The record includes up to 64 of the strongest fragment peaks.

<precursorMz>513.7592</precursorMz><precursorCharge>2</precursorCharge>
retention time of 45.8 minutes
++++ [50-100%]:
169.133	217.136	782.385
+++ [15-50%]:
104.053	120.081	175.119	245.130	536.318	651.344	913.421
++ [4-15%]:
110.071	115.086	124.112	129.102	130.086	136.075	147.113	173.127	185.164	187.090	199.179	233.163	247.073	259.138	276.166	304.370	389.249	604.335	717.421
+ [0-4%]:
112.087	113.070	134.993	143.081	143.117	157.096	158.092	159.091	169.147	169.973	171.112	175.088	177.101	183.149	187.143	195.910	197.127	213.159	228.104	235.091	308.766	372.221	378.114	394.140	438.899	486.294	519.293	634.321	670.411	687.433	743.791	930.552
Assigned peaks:
ion	m/z
y1	175.119
y2	276.166
y3	389.249
y4	536.318
y5	651.344
y6	782.385
y7	913.421
b2	245.130
y1-NH3	158.092
y2-NH3	259.138
y3-NH3	372.221
y4-NH3	519.293
y5-NH3	634.321
a2	217.136
internal-MD	247.073
internal-MMD	378.114
internal-MDF	394.140
M immonium	104.053
R-NH3 immonium	112.087
F immonium	120.081
Assignment: LMMDFLTR, 0.99
Molecular formula: C45H75N11O12S2; Theoretical neutral mass: 1025.5038 Da; Precursor error: +0.0 ppm; Share of listed intensity explained: 57%; Bonds covered: 7 of 7; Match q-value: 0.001; Protein match: Large ribosomal subunit protein uL5 C-terminal domain-containing protein (PCOR1329_LOCUS7467, A0ABN9PZN8); Protein positions: 143-150; Order not fixed by the main ion series: none

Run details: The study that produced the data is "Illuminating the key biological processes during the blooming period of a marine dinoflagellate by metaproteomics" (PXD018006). organism=Prorocentrum donghaiense. Recorded for this sample: material: cells (field phytoplankton); setting: coastal sea, dinoflagellate bloom area; extract: tryptic peptides, high-pH reversed-phase fraction. For digestion, trypsin was used. Precursors were fragmented using HCD; instrument: Q Exactive HF.